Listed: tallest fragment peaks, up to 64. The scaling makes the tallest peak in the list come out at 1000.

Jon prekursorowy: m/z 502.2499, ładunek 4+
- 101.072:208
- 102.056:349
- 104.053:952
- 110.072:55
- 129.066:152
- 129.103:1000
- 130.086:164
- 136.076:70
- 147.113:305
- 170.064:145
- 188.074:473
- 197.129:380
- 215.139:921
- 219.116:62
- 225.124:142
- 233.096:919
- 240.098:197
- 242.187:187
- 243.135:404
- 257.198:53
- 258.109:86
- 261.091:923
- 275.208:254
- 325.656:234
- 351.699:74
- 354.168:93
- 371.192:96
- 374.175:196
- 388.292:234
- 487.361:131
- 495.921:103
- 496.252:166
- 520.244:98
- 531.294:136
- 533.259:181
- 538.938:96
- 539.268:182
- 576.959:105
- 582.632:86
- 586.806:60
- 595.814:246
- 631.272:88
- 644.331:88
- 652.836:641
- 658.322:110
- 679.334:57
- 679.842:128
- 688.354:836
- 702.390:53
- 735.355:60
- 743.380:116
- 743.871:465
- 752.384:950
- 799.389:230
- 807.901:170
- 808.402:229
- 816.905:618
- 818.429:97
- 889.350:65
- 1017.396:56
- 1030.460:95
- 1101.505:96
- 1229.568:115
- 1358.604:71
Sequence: MELEQANEREC[Carbamidomethyl]EVLKK [99%]
Formula: C82H140N24O30S2; Monoisotopic mass: 2004.9609 Da; Matched intensity: 77%; Source protein: Chromodomain Y-like protein (CDYL, Q9Y232); Residues whose order the peaks leave open: M1-E2, E10-E12
Labelled peaks:
101.072,imm Q
102.056,imm E
104.053,imm M
129.103,y1-18
130.086,y1-17
147.113,y1
215.139,int(EL-28)
225.124,int(EL-18)
233.096,a2
240.098,int(EQ-18)
242.187,int(LK)
243.135,int(EL)
257.198,y2-18
258.109,int(EQ)
261.091,b2
275.208,y2
371.192,int(LEQ)
374.175,b3
388.292,y3
487.361,y4
531.294,y8^2
582.632,y14^3
586.806,y9-18^2
595.814,y9^2
631.272,b5
652.836,y10^2
679.842,y11-17^2
688.354,y11^2
743.380,y12-18^2
743.871,y12-17^2
752.384,y12^2
807.901,y13-18^2
808.402,y13-18^2 M+1
816.905,y13^2
1101.505,b9

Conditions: Biological source: Homo sapiens. Conditions of this sample: extract: whole proteome; method: triplex SILAC (light/medium/heavy), basic reversed-phase fractionation, Q Exactive; silac mix: light DMSO, medium lenalidomide 1 uM, heavy lenalidomide 10 uM; fraction: 12. Proteins were cut into peptides with trypsin. Fragmentation by HCD.